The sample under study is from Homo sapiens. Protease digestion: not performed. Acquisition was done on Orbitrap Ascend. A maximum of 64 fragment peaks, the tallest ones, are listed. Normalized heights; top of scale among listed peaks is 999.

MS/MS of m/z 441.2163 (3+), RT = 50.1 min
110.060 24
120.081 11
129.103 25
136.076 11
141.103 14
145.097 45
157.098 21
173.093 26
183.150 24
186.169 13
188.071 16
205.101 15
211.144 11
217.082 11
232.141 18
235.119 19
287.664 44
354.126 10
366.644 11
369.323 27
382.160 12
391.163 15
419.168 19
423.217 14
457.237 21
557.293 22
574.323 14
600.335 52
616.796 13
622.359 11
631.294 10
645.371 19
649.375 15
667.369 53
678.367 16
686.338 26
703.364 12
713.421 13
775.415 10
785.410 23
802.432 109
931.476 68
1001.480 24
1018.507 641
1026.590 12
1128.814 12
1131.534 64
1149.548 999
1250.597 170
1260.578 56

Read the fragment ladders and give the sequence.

The precursor ion at m/z 441.2163 carries charge 3+, so its neutral mass is 1320.627 Da.

y series, read from the C-terminus, starting from water plus a proton (19.018):
y2 232.141: +213.123 = a gap consistent with G + R, or N + V
y4 574.323: +342.182 = a gap consistent with R + W
y5 703.364: +129.041 = E
y6 802.432: +99.068 = V
y7 931.476: +129.044 = E
y8 1018.507: +87.031 = S
y9 1149.548: +131.041 = M
y10 1250.597: +101.049 = T
MH+ - last y ion: 71.04 = A

The b ladder begins at 1.007 (a proton) and is read from the N-terminus:
b2 173.093: +172.086 = a gap consistent with A + T
b4 391.163: +218.070 = a gap consistent with A + M(+15.99), or M + S

Result: ATMSEVE{342.182}{213.123}, incomplete where a mass is shown.

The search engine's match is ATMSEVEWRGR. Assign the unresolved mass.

The gap of 342.182 is WR, calculated 342.180.
The gap of 213.123 is GR, calculated 213.123.
Its calculated mass is 1320.624 Da, and the precursor gives 1320.627.

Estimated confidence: 99%
Peak assignments: 145.097 = a2, 173.093 = b2, 217.082 = internal-SE, 232.141 = y2, 287.664 = y4++, 391.163 = b4, 457.237 = y7-H2O++, 557.293 = y4-NH3, 574.323 = y4, 616.796 = y10-H2O++, 686.338 = y5-NH3, 703.364 = y5, 785.410 = y6-NH3, 802.432 = y6, 931.476 = y7, 1001.480 = y8-NH3, 1018.507 = y8, 1131.534 = y9-H2O, 1149.548 = y9, 1250.597 = y10